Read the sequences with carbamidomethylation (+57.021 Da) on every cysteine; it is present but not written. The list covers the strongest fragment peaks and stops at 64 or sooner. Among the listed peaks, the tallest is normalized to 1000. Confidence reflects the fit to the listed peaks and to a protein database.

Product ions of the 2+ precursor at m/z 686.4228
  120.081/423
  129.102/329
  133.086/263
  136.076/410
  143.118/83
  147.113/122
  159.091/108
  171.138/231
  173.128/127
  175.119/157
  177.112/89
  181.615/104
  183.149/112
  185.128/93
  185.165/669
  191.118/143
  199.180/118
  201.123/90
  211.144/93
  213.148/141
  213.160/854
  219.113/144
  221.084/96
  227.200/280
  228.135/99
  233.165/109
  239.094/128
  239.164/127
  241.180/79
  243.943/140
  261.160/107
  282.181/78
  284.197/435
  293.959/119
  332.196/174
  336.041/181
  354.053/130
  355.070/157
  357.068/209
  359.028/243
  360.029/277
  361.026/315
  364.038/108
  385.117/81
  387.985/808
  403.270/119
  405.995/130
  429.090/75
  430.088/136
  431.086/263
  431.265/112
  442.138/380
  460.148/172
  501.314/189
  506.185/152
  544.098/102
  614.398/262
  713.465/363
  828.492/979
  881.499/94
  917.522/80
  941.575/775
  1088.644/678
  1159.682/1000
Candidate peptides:
1) VLAFLDVLNIVR [confident, 99%]
Mods: none; Elemental formula: C65H110N16O16; Monoisotopic mass: 1370.8286 Da; Matched intensity: 51%; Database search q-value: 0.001; Protein: Uncharacterized protein (Dmel\CG15570, Q9W4M4); Protein positions: 1152-1163; Neutral mass: 1370.831 Da
Annotated peaks: y10 at 1159.682, y7 at 828.492, b2 at 213.160, y8 at 941.575, y9 at 1088.644, a2 at 185.165, b3 at 284.197, F immonium at 120.081, y6 at 713.465, y5 at 614.398, y4 at 501.314, internal-LAF at 332.196, y1 at 175.119, internal-AF at 219.113, internal-AF-CO at 191.118, a4 at 403.270, b4 at 431.265, internal-FL-CO at 233.165, internal-FL at 261.160, internal-LN at 228.135, internal-LA at 185.128

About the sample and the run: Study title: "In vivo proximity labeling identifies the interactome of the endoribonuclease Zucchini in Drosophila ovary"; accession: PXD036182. Organism of origin: Drosophila melanogaster. Sample details: material: ovary; genotype: transgenic Zucchini-TurboID; treatment: bait: Zucchini-TurboID; extract: streptavidin-enriched biotinylated peptides. The digest was prepared with trypsin. Data were collected with HCD fragmentation on Orbitrap Eclipse.